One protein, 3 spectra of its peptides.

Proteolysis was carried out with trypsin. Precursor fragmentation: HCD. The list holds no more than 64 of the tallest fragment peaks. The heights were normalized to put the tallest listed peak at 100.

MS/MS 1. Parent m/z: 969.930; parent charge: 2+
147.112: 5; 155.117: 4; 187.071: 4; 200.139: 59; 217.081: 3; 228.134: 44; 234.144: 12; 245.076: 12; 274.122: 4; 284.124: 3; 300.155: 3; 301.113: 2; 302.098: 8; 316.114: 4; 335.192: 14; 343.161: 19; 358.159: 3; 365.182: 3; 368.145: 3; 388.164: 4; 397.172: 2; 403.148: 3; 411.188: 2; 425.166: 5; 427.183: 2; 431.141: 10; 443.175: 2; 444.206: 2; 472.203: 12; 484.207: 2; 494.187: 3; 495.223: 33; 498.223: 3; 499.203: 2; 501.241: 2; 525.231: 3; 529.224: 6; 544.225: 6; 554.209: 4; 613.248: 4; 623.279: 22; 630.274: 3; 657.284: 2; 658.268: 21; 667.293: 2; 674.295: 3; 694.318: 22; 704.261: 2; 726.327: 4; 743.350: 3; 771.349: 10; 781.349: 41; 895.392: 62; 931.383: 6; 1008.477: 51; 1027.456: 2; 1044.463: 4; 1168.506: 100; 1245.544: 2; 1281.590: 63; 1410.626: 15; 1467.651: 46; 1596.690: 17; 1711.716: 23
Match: NLDEGELC(cam)LNSAQC(cam)TSK, probability 0.99
Peak assignments: y1 at 147.11; y2 at 234.14; y3 at 335.19; y4 at 495.22; y5 at 623.28; y6 at 694.32; y7 at 781.35; y8 at 895.39; y9 at 1008.48; y10 at 1168.51; y11 at 1281.59; y12 at 1410.63; y13 at 1467.65; y14 at 1596.69; y15 at 1711.72; b2 at 228.13; b3 at 343.16; b4 at 472.20; b5 at 529.22; b6 at 658.27; b7 at 771.35; b8 at 931.38; b9 at 1044.46; b11 at 1245.54; a2 at 200.14; a4 at 444.21; a6 at 630.27; a7 at 743.35; int. EG at 187.07; int. DE-CO at 217.08; int. DE at 245.08; int. LC(cam) at 274.12; int. GEL at 300.16; int. DEG at 302.10; int. EGE at 316.11; int. LDE at 358.16; int. C(cam)LN at 388.16; int. DEGE at 431.14

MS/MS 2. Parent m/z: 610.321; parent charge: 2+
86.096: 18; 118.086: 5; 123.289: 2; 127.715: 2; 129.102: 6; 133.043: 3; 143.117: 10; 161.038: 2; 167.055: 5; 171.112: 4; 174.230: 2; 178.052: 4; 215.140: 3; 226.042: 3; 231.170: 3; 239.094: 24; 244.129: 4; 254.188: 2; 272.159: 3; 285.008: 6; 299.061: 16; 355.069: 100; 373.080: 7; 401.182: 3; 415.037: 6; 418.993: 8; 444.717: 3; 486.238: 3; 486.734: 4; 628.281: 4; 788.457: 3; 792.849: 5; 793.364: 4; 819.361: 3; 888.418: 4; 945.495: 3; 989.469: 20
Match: GLTC(cam)NVDKTIV, probability 0.99
Peak assignments: y1 at 118.09; y2 at 231.17; y7 at 788.46; b2 at 171.11; b3 at 272.16; b8 at 888.42; b8^2+ at 444.72; b9 at 989.47; b6-NH3 at 628.28; b9-H2O^2+ at 486.24; a2 at 143.12; immonium L/I at 86.10; immonium C(cam) at 133.04

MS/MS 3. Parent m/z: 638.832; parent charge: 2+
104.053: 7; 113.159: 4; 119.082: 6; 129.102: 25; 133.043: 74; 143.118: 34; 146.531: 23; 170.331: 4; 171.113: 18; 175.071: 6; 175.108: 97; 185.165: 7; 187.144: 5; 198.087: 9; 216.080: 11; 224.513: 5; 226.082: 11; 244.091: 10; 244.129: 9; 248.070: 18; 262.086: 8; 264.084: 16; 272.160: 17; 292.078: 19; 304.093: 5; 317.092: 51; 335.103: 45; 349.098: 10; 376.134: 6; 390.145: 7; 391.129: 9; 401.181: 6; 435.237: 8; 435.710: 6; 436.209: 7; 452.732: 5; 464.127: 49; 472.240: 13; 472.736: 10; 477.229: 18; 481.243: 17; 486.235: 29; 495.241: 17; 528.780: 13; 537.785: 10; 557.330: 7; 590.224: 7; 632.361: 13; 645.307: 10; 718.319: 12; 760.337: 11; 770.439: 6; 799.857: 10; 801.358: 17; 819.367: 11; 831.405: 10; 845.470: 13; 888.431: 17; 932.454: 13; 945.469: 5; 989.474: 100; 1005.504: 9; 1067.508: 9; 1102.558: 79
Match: GLTC(cam)NVDKTIVG, probability 0.99
Peak assignments: y2 at 175.11; y6 at 632.36; y8 at 845.47; y9 at 1005.50; b2 at 171.11; b3 at 272.16; b6 at 645.31; b7 at 760.34; b8 at 888.43; b9 at 989.47; b9^2+ at 495.24; b10 at 1102.56; b8-H2O^2+ at 435.71; b8-NH3^2+ at 436.21; b9-H2O^2+ at 486.24; a2 at 143.12; int. DK at 244.13; int. TC(cam) at 262.09; immonium C(cam) at 133.04

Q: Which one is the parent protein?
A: Colipase (CLPS, A0JNQ7, Bos taurus).

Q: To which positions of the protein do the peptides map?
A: NLDEGELCLNSAQCTSK (27-43), GLTCNVDKTIV (83-93), GLTCNVDKTIVG (83-94).

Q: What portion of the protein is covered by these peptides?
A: They cover 26% of the protein, 29 of its 112 residues.